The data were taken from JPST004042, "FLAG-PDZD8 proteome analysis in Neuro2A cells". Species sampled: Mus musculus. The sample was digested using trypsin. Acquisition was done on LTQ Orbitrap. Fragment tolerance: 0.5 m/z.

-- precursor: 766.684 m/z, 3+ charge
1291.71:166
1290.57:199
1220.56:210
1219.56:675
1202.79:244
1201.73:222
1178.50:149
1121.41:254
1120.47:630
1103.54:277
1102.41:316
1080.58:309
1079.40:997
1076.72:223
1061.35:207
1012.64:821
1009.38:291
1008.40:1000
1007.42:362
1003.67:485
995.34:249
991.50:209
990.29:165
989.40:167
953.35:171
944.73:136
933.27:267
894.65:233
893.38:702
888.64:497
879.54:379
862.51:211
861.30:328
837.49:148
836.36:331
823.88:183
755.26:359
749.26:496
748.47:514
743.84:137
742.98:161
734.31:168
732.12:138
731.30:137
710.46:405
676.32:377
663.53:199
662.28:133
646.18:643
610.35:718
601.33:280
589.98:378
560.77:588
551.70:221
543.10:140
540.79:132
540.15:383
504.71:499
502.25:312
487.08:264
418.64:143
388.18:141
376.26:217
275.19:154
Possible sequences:
1) EYTEENIQLVADGC(pam)C(cam)NLQK | 90%
PTMs: propionamide on C14 and carbamidomethylation on C15
Formula: C95H152N26O36S2
Backbone bonds with an ion: 15 of 18
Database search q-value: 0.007
Protein match: Monofunctional C1-tetrahydrofolate synthase, mitochondrial (Mthfd1l, Q3V3R1)
Residues: 764-782
Protein's organism: Mus musculus
Neutral mass: 2297.030 Da
Order not shown by the fragments: E1-Y2, N6-I7, Q18-K19
Fragment matches:
275.19	y2
388.18	y3
502.25	y4
662.28	y5
836.36	y6
418.64	y6++
893.38	y7
1008.40	y8
1079.40	y9
540.15	y9++
1178.50	y10
589.98	y10++
710.46	y12++
823.88	y14++
888.64	y15++
953.35	y16++
1003.67	y17++
1007.42	b8
1120.47	b9
560.77	b9++
1219.56	b10
610.35	b10++
1290.57	b11
732.12	b13++
1012.64	b17++
861.30	b7-H2O
989.40	b8-H2O
551.70	b9-H2O++
601.33	b10-H2O++
646.18	y11++ or b11++
1076.72	b18++ or y18-NH3++
837.49	y6 M+1
1009.38	y8 M+1
1080.58	y9 M+1
1121.41	b9 M+1
1220.56	b10 M+1
1291.71	b11 M+1